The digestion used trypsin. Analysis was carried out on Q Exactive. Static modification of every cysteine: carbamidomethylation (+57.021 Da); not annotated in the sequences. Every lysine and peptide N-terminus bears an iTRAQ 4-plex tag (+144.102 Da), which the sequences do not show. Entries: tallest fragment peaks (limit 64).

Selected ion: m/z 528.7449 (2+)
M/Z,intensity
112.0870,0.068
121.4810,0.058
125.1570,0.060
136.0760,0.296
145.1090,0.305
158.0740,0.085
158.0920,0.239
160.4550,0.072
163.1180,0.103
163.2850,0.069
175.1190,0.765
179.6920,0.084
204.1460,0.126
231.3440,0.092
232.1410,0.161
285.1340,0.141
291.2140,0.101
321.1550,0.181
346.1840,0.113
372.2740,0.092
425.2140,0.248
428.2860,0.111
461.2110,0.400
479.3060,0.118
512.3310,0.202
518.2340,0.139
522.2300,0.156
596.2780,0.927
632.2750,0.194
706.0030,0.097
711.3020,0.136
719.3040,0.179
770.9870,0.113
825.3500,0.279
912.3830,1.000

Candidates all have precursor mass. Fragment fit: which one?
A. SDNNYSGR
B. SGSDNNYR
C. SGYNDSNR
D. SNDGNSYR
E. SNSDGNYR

D; SNDGNSYR. Totals of matched b and y ions: 5 for A, 4 for B, 3 for C, 11 for D and 6 for E.

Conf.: high, 99%
What each peak is:
596.2780  y5
175.1190  y1
461.2110  b3
145.1090  cleaved tag
136.0760  immonium Y
825.3500  y7
425.2140  y3
158.0920  y1-17
632.2750  b5
321.1550  y2-17
719.3040  b6
232.1410  b1
522.2300  y4-17
518.2340  b4
711.3020  y6
204.1460  a1
346.1840  b2
112.0870  immonium R-17